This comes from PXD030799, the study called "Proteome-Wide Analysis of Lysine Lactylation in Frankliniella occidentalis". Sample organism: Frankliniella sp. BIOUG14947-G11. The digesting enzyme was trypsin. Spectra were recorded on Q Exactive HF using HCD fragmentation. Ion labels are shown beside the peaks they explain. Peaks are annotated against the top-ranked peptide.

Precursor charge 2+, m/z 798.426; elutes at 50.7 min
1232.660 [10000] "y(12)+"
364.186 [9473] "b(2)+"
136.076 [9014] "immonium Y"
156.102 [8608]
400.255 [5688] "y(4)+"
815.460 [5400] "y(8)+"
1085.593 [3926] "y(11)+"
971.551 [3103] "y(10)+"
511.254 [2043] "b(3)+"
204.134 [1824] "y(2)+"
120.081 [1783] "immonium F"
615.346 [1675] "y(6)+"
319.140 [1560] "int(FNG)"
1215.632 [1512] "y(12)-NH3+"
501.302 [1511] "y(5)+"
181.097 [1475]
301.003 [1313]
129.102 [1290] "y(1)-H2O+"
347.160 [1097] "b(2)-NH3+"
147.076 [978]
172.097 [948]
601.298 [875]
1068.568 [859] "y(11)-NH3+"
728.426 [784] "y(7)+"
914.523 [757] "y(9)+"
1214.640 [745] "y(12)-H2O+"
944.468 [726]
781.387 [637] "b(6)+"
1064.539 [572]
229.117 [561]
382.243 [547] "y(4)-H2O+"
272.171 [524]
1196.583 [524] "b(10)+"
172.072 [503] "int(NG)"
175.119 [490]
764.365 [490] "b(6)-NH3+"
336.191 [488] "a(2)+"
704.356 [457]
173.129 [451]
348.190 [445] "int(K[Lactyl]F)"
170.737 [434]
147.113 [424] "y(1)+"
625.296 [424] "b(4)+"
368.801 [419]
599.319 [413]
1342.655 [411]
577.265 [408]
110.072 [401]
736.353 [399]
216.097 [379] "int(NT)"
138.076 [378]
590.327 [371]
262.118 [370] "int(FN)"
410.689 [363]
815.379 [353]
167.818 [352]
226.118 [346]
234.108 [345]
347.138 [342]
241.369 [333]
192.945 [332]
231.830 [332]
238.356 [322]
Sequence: YK[Lactyl]FNGVSINTPVGK (fairly confident, 90%)
Formula: C73H114N18O22
Intensity explained: 73%
Backbone bonds with an ion: 11 of 13
Observed mass: 1594.837 Da